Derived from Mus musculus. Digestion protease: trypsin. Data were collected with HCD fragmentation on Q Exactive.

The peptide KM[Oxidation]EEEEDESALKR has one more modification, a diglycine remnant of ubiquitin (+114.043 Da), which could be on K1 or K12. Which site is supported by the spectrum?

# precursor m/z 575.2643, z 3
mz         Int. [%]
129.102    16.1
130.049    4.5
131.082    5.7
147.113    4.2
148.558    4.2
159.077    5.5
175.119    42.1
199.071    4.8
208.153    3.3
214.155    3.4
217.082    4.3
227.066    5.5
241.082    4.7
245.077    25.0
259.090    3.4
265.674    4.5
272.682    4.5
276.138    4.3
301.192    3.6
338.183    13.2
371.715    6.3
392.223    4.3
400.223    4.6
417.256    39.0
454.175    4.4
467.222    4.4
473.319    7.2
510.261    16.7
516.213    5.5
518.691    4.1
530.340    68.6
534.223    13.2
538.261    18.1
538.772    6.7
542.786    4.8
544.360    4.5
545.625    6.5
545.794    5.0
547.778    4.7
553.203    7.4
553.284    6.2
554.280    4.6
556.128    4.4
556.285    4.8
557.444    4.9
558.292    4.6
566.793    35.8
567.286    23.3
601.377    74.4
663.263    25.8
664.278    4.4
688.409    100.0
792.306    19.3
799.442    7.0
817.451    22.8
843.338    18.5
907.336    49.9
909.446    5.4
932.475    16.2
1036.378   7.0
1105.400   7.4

The site of modification is K12; the peptide is KM[Oxidation]EEEEDESALK[GG]R. The site that agrees with y(3) at 530.340, y(4) at 601.377 and y(5) at 688.409 is K12 and not K1.

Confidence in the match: almost certain, 99%
Assigned peaks:
SA-CO internal 131.082
SA internal 159.077
y(1) 175.119
ES-H2O internal 199.071
ES internal 217.082
ED-H2O internal 227.066
EE-H2O internal 241.082
ED internal 245.077
EE internal 259.090
y(3)++ 265.674
b(2) 276.138
y(4)++ 301.192
y(2) 417.256
b(7)++ 454.175
b(4)-H2O 516.213
b(8)++ 518.691
y(3) 530.340
b(4) 534.223
b(9)-H2O++ 553.203
y(4) 601.377
b(5) 663.263
y(5) 688.409
b(6) 792.306
y(6)-H2O 799.442
y(6) 817.451
b(7)-CH4SO 843.338
b(7) 907.336
y(7) 932.475
b(8) 1036.378
b(9)-H2O 1105.400